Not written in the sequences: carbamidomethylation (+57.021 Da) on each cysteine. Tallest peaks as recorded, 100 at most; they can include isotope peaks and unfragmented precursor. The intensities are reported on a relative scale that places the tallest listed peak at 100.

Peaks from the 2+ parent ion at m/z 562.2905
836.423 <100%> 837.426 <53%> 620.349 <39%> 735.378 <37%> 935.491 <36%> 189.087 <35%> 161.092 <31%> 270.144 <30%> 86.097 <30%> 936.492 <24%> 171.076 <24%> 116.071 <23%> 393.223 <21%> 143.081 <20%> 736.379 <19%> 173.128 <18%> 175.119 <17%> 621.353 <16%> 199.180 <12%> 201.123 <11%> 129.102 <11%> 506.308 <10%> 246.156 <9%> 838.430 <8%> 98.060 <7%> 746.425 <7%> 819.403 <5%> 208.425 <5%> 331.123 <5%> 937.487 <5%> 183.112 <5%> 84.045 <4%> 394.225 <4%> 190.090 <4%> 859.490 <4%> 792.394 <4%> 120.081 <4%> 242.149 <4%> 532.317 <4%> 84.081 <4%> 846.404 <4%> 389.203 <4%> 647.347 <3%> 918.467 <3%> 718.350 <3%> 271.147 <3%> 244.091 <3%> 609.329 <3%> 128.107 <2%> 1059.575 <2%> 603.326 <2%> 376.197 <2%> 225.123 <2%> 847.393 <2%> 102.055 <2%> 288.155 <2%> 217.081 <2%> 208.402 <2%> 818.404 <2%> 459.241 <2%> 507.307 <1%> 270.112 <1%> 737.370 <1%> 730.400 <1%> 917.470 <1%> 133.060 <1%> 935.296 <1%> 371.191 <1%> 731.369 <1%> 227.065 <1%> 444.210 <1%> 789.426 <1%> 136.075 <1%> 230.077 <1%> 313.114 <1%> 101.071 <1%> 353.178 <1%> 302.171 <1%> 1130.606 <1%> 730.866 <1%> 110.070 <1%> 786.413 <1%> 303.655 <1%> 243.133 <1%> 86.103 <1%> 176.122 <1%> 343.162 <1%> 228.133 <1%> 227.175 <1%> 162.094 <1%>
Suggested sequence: STVTDNLFAR, almost certain, 99%
Mods: none
Elemental formula: C48H78N14O17
Theoretical neutral mass: 1122.5669 Da
Explained intensity: 80%
Bond coverage: 8 of 9
Order taken from the database: S1-T2
Matched peaks: 836.423 = y7, 837.426 = y7 M+1, 620.349 = y5, 735.378 = y6, 935.491 = y8, 189.087 = b2, 161.092 = a2, 270.144 = b3-H2O, 86.097 = immonium L/I, 936.492 = y8 M+1, 171.076 = b2-H2O, 393.223 = y3, 736.379 = y6 M+1, 173.128 = internal TV-CO, 175.119 = y1, 621.353 = y5 M+1, 201.123 = internal TV, 506.308 = y4, 246.156 = y2, 838.430 = y7 M+2, 819.403 = y7-NH3, 331.123 = internal TDN, 937.487 = y8 M+2, 183.112 = internal TV-H2O, 394.225 = y3 M+1, 190.090 = b2 M+1, 120.081 = immonium F, 389.203 = b4, 918.467 = y8-NH3, 718.350 = y6-NH3, 271.147 = b3-H2O M+1, 603.326 = y5-NH3, 376.197 = y3-NH3, 288.155 = b3, 217.081 = internal TD, 459.241 = y8-H2O^2, 507.307 = y4 M+1, 371.191 = b4-H2O, 444.210 = internal TDNL, 230.077 = internal DN, 313.114 = internal TDN-H2O, 302.171 = internal TVT, 176.122 = y1 M+1, 343.162 = internal DNL, 228.133 = internal NL, 162.094 = a2 M+1

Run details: organism=Burkholderia sp. H5.7(2011). Sample conditions: strain: SRS-46; genome: SAMN08567954; material: cells; treatment: untreated (no uranium); dose: 0 µM uranium; time: 1 day; medium: 4 M medium with 0.04% yeast extract. Cleavage enzyme: trypsin. The instrument was Q Exactive.